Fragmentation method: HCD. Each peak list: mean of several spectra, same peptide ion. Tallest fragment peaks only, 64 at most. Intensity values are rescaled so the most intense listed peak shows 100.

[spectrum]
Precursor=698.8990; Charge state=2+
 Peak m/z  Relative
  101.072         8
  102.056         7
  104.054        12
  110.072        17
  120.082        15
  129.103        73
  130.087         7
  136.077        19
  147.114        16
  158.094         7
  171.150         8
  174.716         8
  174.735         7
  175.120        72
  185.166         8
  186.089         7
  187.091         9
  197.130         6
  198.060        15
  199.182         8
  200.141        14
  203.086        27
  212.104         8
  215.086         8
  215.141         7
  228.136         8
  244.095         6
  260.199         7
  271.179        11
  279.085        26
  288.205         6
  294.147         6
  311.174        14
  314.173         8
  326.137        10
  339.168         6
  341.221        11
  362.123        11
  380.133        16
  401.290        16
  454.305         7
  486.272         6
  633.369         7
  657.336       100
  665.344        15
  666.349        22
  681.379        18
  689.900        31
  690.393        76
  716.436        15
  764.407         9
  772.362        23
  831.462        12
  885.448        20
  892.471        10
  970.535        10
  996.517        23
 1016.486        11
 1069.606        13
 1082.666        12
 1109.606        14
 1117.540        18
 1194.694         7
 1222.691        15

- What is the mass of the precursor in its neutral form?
  Neutral mass = 2 × (m/z − 1.00728) = 1395.783 Da.

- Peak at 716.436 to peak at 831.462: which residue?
  The distance between the peaks is 115.026, which fits the residue mass of aspartate (D), 115.027.

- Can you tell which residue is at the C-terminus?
  The residue is arginine (R).

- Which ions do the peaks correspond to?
  Imm-E (102.056); y1-NH3 (158.094); y1 (175.120); b2 (212.104); y2-NH3 (271.179); y2 (288.205); b3-NH3 (294.147); b3 (311.174); y3 (401.290); y11-NH3++ (633.369); b6 (681.379); precursor-H2O++ (689.900); precursor-NH3++ (690.393); y6 (716.436); y7 (831.462); y8-NH3 (970.535); b9 (996.517); y9-NH3 (1069.606); b10 (1109.606); a11 (1194.694); b11 (1222.691)

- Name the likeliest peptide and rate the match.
  NPVVRDVSEIIR (high)

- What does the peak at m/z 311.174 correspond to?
  m/z 311.174, ion b3, the first 3 residues (NPV), charge 1+.

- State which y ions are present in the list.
  y1, y2, y3, y6 and y7.